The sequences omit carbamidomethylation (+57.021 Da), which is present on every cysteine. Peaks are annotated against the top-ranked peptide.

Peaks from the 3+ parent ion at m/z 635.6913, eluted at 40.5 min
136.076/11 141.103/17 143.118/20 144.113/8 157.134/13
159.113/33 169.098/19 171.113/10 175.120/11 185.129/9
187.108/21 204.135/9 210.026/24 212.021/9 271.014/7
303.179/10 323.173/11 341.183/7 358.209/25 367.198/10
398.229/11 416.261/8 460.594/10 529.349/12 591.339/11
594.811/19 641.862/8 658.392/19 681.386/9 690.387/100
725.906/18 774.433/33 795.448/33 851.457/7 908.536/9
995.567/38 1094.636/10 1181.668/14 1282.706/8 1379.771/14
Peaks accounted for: IA-CO internal at 157.134, a2 at 159.113, b2-H2O at 169.098, y1 at 175.120, IA internal at 185.129, b2 at 187.108, y3 at 303.179, b3-NH3 at 341.183, b3 at 358.209, PAPT internal at 367.198, y4 at 416.261, y5 at 529.349, y11++ at 591.339, y12++ at 641.862, y13-H2O++ at 681.386, y13++ at 690.387, y14++ at 725.906, y15++ at 774.433, y11 at 1181.668, y12 at 1282.706, y13 at 1379.771
Proposed peptides:
#1 SVK[+43.0058]PAPTTVSIHDLIAGR, probability 0.90
Formula: C83H141N25O26
Mass error: +2.2 ppm
Intensity explained: 58%
Backbone bonds with an ion: 10 of 17
Residues the ladder does not order: S1-V2, T8-D13, A16-G17

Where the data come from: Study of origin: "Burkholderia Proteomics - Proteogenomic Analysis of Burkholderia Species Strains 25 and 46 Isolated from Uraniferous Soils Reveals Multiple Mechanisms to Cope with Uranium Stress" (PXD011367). The sample was sourced from Burkholderia sp. H5.7(2011). Digest: trypsin. Mass spectrometer: Q Exactive.